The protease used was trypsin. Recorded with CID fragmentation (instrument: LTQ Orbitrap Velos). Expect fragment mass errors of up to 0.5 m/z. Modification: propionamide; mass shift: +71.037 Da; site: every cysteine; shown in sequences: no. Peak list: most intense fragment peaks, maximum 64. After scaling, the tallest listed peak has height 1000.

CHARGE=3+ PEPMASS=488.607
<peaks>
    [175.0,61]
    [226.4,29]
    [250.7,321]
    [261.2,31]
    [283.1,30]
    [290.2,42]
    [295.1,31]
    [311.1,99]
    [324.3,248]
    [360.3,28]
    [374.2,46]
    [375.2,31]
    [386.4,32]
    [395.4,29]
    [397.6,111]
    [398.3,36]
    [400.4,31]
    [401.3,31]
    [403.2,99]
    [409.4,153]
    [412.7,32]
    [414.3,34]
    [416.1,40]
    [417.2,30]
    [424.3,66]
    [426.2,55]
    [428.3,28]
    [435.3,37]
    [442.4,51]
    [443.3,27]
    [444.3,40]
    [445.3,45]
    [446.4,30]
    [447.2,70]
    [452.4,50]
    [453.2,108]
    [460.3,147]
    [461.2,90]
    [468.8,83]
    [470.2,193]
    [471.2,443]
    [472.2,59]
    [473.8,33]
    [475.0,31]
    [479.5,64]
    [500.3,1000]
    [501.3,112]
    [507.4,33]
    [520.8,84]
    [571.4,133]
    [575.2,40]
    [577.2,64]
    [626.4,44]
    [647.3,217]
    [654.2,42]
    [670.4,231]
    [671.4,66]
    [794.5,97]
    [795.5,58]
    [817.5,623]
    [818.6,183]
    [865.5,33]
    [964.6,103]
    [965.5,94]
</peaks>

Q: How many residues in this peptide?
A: Peptide length = 13 residues.

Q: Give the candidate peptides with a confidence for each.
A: GPGVIFVFFPIDR
Confidence in the match: confident
Alternative assignments: -

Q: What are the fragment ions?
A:
y4^2: 250.7
y2: 290.2
b4: 311.1
y5^2: 324.3
y6^2: 397.6
y3: 403.2
b8^2: 409.4
b5: 424.3
y7^2: 447.2
y4: 500.3
y4 isotope: 501.3
y8^2: 520.8
b6: 571.4
y5: 647.3
b7: 670.4
b7 isotope: 671.4
y6: 794.5
y6 isotope: 795.5
b8: 817.5
b8 isotope: 818.6
b9: 964.6

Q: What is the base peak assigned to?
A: The peak at m/z 500.3 is the ion y4, which here means the last 4 residues (PIDR), charge 1+.